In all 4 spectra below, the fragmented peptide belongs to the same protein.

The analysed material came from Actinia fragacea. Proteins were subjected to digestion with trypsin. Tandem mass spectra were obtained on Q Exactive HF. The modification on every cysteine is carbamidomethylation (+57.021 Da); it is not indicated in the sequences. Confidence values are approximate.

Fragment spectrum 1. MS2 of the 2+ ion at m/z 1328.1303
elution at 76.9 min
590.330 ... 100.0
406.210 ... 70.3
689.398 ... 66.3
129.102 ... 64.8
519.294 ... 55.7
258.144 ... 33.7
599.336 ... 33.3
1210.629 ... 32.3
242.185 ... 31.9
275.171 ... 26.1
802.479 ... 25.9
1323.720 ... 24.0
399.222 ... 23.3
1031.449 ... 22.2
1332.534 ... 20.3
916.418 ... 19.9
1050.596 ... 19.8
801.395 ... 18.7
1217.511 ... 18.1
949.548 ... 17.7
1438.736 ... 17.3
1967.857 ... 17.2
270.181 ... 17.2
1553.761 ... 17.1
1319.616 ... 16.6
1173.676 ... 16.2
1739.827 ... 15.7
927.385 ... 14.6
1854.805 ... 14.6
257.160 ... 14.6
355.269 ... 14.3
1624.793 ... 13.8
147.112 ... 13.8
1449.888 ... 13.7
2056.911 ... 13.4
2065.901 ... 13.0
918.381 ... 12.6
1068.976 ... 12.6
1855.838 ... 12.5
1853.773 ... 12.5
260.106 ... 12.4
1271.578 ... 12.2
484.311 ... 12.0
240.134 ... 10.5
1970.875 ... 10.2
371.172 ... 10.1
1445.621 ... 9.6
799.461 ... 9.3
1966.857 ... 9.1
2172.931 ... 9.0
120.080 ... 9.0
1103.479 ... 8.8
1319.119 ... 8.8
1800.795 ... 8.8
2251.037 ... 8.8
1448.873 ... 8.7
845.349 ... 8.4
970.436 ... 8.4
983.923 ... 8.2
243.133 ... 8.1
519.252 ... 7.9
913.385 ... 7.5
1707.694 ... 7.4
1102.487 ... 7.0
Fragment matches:
147.112 → y_1 +K
275.171 → y_2 +Q
406.210 → y_3 +M
519.294 → y_4 +L
590.330 → y_5 +A
689.398 → y_6 +V
802.479 → y_7 +I
949.548 → y_8 +F
1050.596 → y_9 +T
1210.629 → y_10 +C
1323.720 → y_11 +L
1438.736 → y_12 +D
1553.761 → y_13 +D
1624.793 → y_14 +A
1739.827 → y_15 +D
2056.911 → y_18 +SDD
1271.578 → y_22++
242.185 → b_2 +IK
355.269 → b_3 +L
484.311 → b_4 +E
599.336 → b_5 +D
801.395 → b_7 +SD
916.418 → b_8 +D
1031.449 → b_9 +D
1102.487 → b_10 +A
1217.511 → b_11 +D
1332.534 → b_12 +D
1445.621 → b_13 +L
1853.773 → b_16 +CTF
927.385 → b_16++
1966.857 → b_17 +I
983.923 → b_17++
2065.901 → b_18 +V
1068.976 → b_19++ +A
129.102 → y_1-H2O
257.160 → y_2-H2O
258.144 → y_2-NH3
918.381 → b_16-H2O++
1319.119 → p-H2O++
1319.616 → p-NH3++
243.133 → int. LE
260.106 → int. MQ
120.080 → imm(F)
1967.857 → b_17 isotope
Matches: {"IKLEDSDDDADDLCTFIVALMQK": 0.99}

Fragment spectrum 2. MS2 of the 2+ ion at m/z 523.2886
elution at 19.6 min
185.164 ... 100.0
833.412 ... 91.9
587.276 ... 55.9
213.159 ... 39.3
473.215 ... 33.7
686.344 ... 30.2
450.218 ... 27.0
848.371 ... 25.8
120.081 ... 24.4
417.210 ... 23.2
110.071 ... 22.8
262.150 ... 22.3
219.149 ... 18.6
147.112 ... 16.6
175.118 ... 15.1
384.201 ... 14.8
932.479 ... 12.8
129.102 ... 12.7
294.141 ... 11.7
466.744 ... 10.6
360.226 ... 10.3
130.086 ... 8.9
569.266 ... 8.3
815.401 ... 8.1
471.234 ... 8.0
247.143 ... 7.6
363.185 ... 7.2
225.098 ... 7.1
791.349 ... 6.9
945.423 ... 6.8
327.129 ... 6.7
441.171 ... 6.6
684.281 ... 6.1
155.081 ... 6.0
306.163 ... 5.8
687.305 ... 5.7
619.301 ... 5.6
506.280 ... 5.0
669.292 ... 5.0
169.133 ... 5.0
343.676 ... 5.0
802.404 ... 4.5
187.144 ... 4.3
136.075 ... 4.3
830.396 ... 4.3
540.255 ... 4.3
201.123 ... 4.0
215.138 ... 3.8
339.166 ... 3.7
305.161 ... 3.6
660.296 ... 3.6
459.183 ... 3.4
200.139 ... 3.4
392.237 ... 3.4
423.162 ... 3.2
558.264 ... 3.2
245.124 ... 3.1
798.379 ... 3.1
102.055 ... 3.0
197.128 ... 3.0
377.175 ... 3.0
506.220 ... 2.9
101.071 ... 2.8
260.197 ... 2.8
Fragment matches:
147.112 → y_1 +K
363.185 → y_3 +SE
450.218 → y_4 +S
587.276 → y_5 +H
294.141 → y_5++
686.344 → y_6 +V
343.676 → y_6++
833.412 → y_7 +F
417.210 → y_7++
932.479 → y_8 +V
466.744 → y_8++
213.159 → b_2 +LV
360.226 → b_3 +F
129.102 → y_1-H2O
130.086 → y_1-NH3
569.266 → y_5-H2O
815.401 → y_7-H2O
185.164 → a_2
219.149 → int. VF-CO
225.098 → int. HS
247.143 → int. VF
384.201 → int. FVH
441.171 → int. HSSE
471.234 → int. FVHS
102.055 → imm(E)
110.071 → imm(H)
120.081 → imm(F)
Matches: {"LVFVHSSEK": 0.99}

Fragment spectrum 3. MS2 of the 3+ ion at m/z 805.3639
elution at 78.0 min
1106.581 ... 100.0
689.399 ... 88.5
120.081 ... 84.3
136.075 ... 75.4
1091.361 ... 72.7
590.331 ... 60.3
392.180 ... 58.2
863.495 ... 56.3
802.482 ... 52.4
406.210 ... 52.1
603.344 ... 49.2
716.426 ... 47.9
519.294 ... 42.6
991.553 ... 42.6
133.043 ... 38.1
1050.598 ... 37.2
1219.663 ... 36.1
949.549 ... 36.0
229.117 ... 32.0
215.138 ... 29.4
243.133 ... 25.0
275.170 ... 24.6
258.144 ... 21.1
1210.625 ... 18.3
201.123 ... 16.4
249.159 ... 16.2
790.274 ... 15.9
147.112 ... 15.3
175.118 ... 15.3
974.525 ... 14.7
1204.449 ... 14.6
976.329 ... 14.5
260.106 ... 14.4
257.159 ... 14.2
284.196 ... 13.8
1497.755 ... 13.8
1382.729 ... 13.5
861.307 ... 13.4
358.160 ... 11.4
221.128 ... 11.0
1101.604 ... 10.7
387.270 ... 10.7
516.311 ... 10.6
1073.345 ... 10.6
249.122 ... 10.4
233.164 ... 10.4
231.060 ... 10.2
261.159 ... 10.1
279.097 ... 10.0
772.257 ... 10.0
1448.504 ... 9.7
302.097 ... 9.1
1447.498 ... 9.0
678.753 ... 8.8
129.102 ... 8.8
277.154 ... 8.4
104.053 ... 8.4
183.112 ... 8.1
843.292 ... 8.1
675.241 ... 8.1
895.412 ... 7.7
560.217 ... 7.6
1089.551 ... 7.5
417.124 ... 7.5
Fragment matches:
147.112 → y_1 +K
275.170 → y_2 +Q
406.210 → y_3 +M
519.294 → y_4 +L
590.331 → y_5 +A
689.399 → y_6 +V
802.482 → y_7 +I
949.549 → y_8 +F
1050.598 → y_9 +T
1210.625 → y_10 +C
243.133 → b_2 +LE
358.160 → b_3 +D
560.217 → b_5 +SD
675.241 → b_6 +D
790.274 → b_7 +D
861.307 → b_8 +A
976.329 → b_9 +D
1091.361 → b_10 +D
1204.449 → b_11 +L
129.102 → y_1-H2O
257.159 → y_2-H2O
258.144 → y_2-NH3
772.257 → b_7-H2O
843.292 → b_8-H2O
1073.345 → b_10-H2O
1447.498 → b_13-H2O
215.138 → a_2
221.128 → int. TF-CO
231.060 → int. DD
233.164 → int. FI-CO
249.122 → int. TF
260.106 → int. MQ
261.159 → int. FI
284.196 → int. IVA
302.097 → int. DDA
417.124 → int. DDDA
104.053 → imm(M)
120.081 → imm(F)
133.043 → imm(C(cam))
1448.504 → b_13-H2O isotope
Matches: {"LEDSDDDADDLCTFIVALMQK": 0.99}
Probably mixed in: IDYLDQFISEVLR [z=2] - y_1 175.118, b_2 229.117, y_3 387.270, b_3 392.180, y_4 516.311, y_5 603.344, y_6 716.426, y_7 863.495, b_7 895.412, y_8 991.553, y_9 1106.581, y_10 1219.663, y_11 1382.729, y_12 1497.755

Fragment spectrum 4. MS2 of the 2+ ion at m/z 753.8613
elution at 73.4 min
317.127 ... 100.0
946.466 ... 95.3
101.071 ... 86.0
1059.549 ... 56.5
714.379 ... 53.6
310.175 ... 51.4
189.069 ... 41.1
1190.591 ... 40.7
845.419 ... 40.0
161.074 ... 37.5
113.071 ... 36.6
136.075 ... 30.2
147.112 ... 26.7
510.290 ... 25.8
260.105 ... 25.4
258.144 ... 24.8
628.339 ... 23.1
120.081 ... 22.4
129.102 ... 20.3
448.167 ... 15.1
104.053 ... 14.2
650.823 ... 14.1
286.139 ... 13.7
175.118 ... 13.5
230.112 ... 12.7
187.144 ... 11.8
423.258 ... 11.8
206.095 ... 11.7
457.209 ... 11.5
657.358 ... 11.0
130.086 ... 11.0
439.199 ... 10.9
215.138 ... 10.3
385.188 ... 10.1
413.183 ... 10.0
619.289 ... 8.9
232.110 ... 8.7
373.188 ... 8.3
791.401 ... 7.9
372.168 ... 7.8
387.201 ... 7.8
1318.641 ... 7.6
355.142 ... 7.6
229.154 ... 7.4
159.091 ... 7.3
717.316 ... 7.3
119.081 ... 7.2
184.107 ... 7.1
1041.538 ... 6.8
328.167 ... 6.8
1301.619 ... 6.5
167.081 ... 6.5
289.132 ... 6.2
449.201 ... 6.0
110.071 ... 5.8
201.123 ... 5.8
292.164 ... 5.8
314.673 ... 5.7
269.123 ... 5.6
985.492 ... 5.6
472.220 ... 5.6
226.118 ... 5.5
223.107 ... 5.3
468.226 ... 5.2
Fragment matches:
147.112 → y_1 +K
310.175 → y_2 +Y
423.258 → y_3 +I
510.290 → y_4 +S
657.358 → y_5 +F
714.379 → y_6 +G
845.419 → y_7 +M
946.466 → y_8 +T
1059.549 → y_9 +L
1190.591 → y_10 +M
1318.641 → y_11 +Q
189.069 → b_2 +GM
317.127 → b_3 +Q
448.167 → b_4 +M
129.102 → y_1-H2O
130.086 → y_1-NH3
292.164 → y_2-H2O
1041.538 → y_9-H2O
1301.619 → y_11-NH3
650.823 → y_11-H2O++
161.074 → a_2
289.132 → a_3
187.144 → int. LT-CO
201.123 → int. SI
215.138 → int. LT
232.110 → int. MQ-CO
260.105 → int. MQ
373.188 → int. QML
101.071 → imm(Q)
104.053 → imm(M)
120.081 → imm(F)
136.075 → imm(Y)
Matches: {"GMQMLTMGFSIYK": 0.99}

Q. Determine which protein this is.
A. Calpain-B-like isoform X1 (LOC116292719, A0A6P8HTG6, Actinia tenebrosa).

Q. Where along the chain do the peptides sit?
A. LVFVHSSEK (134-142), IKLEDSDDDADDLCTFIVALMQK (363-385), LEDSDDDADDLCTFIVALMQK (365-385), GMQMLTMGFSIYK (394-406).

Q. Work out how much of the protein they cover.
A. The protein has 671 residues and they cover 45 of them (7%).